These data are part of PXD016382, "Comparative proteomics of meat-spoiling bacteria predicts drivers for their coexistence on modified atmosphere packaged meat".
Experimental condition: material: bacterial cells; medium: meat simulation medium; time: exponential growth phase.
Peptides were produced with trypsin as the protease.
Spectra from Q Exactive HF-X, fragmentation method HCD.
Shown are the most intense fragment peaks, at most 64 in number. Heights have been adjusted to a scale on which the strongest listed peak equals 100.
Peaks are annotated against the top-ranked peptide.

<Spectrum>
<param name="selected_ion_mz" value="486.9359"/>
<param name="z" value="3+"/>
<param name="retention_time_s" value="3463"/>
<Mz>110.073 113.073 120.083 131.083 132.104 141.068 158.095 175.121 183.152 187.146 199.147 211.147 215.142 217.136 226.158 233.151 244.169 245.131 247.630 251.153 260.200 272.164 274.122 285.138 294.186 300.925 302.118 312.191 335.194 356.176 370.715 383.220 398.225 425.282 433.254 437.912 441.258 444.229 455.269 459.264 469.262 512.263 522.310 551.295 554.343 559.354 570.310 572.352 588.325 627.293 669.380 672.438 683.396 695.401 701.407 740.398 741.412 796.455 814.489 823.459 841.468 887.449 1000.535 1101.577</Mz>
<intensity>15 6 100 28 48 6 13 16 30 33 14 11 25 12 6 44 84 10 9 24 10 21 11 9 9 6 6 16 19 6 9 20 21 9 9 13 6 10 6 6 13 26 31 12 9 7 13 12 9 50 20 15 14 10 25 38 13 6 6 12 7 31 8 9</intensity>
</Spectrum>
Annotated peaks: 175.121 -> y1+ +R; 383.220 -> y3+ +AH; 512.263 -> y4+ +E; 627.293 -> y5+ +D; 887.449 -> y7+ +FL; 444.229 -> y7++; 1000.535 -> y8+ +I; 1101.577 -> y9+ +T; 551.295 -> y9++; 437.912 -> y11+++ +PI; 245.131 -> b2+ +FP; 459.264 -> b4+ +IT; 572.352 -> b5+ +I; 158.095 -> y1-NH3+; 247.630 -> y4-H2O++; 441.258 -> b4-H2O+; 554.343 -> b5-H2O+; 701.407 -> b6-H2O+; 814.489 -> b7-H2O+; 217.136 -> a2+; 425.282 -> int(PITI); 110.073 -> imm. H; 120.083 -> imm. F
Best candidate: FPITIFLDEAHR
Certainty: 0.99
Chemical formula: C69H103N17O18 | Calculated monoisotopic mass: 1457.7667 Da | Precursor mass error: +13.1 ppm | Bonds covered: 9 of 11 | Stretches of unproven order: F6-L7, A10-H11